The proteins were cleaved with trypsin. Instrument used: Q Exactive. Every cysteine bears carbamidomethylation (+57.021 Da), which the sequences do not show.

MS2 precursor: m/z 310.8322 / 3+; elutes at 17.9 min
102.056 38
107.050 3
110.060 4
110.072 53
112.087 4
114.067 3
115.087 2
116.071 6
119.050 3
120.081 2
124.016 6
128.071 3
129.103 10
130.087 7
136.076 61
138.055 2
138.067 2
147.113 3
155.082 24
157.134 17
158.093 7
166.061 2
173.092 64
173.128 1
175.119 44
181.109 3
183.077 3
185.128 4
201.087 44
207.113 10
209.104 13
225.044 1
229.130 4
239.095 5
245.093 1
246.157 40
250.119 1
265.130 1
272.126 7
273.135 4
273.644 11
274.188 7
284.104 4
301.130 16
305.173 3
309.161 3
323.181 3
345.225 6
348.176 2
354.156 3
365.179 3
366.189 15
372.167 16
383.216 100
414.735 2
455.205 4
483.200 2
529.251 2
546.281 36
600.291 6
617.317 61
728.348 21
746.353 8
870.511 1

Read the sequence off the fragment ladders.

A neutral mass of 929.475 Da follows from the precursor at m/z 310.8322 with charge 3+.

y ions: C-terminus first, starting mass water plus a proton (19.018):
y1 175.119: +156.101 = R
y2 246.157: +71.038 = A
y3 383.216: +137.059 = H
y4 546.281: +163.065 = Y
y5 617.317: +71.036 = A
y6 746.353: +129.036 = E
How far from the last y ion to MH+? 184.13 = a gap that fits A + L/I (order open)

Partial sequence: [184.13]EAYHAR.

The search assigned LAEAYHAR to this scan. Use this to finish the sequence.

184.13 Da is LA, whose residues add up to 184.121.
Calculated mass 929.472 Da; observed 929.475 Da.

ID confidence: near certain, 99%
Peak identities:
- 175.12: y1
- 246.16: y2
- 383.22: y3
- 546.28: y4
- 273.64: y4 2+
- 617.32: y5
- 309.16: y5 2+
- 746.35: y6
- 273.14: y7 3+
- 185.13: b2
- 158.09: y1-NH3
- 229.13: y2-NH3
- 366.19: y3-NH3
- 529.25: y4-NH3
- 265.13: y4-NH3 2+
- 600.29: y5-NH3
- 728.35: y6-H2O
- 157.13: a2
- 173.09: internal AE-CO
- 181.11: internal HA-CO
- 183.08: internal AE-H2O
- 201.09: internal AE
- 209.10: internal HA
- 272.13: internal AEA
- 301.13: internal YH
- 372.17: internal AYH
- 102.06: Imm-E
- 110.07: Imm-H
- 112.09: Imm-R-NH3
- 136.08: Imm-Y